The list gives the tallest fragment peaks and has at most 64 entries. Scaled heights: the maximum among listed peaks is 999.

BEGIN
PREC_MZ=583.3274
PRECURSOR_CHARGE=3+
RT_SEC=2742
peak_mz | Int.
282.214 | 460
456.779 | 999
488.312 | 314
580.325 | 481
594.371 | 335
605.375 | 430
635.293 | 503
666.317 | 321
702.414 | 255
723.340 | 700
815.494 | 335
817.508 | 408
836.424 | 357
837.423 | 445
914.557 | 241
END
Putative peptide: THEGAGLGLPIVDLLSR, very likely
Molecular formula: C77H130N22O24 | Theoretical neutral mass: 1746.9628 Da | Backbone bonds with an ion: 6 of 16 | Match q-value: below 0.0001 | Organism: Caulobacter vibrioides | Neutral mass: 1746.960 Da | Order not fixed by the main ion series: T1-L7, V12-D13, L14-R17
Fragment assignments: 488.312 y4 | 702.414 y6 | 815.494 y7 | 456.779 y8 2+ | 666.317 b7 | 723.340 b8 | 836.424 b9

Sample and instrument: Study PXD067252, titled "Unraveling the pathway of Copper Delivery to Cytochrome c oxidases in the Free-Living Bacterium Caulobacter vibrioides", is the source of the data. Sample species: Caulobacter vibrioides NA1000. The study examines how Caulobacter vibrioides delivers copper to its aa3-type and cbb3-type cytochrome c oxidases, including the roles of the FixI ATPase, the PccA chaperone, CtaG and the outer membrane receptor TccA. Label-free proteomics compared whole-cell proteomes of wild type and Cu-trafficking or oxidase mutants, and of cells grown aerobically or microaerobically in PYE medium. Conditions of this sample: strain: NA1000; material: whole cells. Proteins were cut into peptides with trypsin. The experiment used timsTOF Pro as its mass spectrometer.